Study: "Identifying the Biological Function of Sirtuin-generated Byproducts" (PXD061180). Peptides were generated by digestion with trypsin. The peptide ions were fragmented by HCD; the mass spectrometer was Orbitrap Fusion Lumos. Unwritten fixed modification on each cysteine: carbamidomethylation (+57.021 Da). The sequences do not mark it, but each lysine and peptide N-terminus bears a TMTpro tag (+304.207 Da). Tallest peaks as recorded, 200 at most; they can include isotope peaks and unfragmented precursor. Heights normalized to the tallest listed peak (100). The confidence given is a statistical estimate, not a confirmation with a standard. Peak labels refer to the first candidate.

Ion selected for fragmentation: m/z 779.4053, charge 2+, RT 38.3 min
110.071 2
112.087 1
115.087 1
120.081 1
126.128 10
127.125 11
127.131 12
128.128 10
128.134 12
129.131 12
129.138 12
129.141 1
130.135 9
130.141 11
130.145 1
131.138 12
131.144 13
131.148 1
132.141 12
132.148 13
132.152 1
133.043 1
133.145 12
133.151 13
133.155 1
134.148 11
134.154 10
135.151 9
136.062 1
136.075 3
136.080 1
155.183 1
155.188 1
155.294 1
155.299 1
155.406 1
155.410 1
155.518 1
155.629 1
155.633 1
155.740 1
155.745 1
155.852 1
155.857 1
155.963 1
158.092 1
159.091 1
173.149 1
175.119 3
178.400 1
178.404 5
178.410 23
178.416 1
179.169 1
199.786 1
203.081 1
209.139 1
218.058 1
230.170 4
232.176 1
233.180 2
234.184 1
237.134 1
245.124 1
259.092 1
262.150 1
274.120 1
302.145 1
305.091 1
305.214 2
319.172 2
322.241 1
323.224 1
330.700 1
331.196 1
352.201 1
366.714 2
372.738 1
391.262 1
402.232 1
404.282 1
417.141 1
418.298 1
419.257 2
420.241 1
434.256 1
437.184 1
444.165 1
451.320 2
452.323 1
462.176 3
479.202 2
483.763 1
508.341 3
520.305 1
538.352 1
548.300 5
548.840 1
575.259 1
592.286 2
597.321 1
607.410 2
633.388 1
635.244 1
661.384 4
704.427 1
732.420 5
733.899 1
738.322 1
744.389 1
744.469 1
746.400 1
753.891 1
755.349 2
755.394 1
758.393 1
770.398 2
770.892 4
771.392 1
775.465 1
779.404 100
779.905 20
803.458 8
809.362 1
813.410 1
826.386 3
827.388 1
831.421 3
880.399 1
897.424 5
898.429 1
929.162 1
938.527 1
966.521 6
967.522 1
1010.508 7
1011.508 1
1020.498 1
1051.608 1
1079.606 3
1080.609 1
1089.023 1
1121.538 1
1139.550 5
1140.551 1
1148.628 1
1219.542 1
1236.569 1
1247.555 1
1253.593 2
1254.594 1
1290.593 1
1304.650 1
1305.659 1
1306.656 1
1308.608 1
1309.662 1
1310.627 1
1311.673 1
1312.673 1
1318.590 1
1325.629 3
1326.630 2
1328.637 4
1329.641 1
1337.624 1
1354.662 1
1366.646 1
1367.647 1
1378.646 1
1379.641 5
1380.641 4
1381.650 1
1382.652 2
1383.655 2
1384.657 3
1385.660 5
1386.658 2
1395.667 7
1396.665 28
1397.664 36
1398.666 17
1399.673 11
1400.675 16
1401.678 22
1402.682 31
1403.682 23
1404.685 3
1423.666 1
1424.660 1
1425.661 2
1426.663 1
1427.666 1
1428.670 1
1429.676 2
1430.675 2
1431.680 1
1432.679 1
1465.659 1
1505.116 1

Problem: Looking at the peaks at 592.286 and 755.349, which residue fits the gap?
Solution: Taking the difference yields 163.063, in agreement with tyrosine (Y), residue mass 163.063.

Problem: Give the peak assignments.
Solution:
ion	m/z
y1	175.119
y2	262.150
y3	319.172
y4	479.202
y5	592.286
y6	755.349
y7	826.386
y8	897.424
y9	1010.508
y10	1139.550
b1	419.257
b2	548.300
b3	661.384
b4	732.420
b5	803.458
b6	966.521
b7	1079.606
y1-NH3	158.092
y2-NH3	245.124
y3-NH3	302.145
y4-NH3	462.176
y5-NH3	575.259
y6-NH3	738.322
y7-NH3	809.362
y8-NH3	880.399
y10-H2O	1121.538
a1	391.262
a2	520.305
a3	633.388
a4	704.427
a5	775.465
a6	938.527
a7	1051.608
prec-H2O++	770.398
prec-NH3++	770.892
prec++	779.404
internal CGS	305.091
internal YLC	437.184
R-NH3 immonium	112.087
C(cam) immonium	133.043
Y immonium	136.075
tag ion	305.214
reporter	126.128
reporter	127.125
reporter	127.131
reporter	128.128
reporter	128.134
reporter	129.131
reporter	129.138
reporter	129.141
reporter	130.135
reporter	130.141
reporter	130.145
reporter	131.138
reporter	131.144
reporter	131.148
reporter	132.141
reporter	132.148
reporter	132.152
reporter	133.145
reporter	133.151
reporter	133.155
reporter	134.148
reporter	134.154
reporter	135.151
prec-NH3++ iso1	771.392
prec++ iso1	779.905
y7 iso1	827.388
y8 iso1	898.429
b6 iso1	967.522
y9 iso1	1011.508
b7 iso1	1080.609
y10 iso1	1140.551

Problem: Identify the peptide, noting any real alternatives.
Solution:
1. NELAAYLCGSR | high, 99%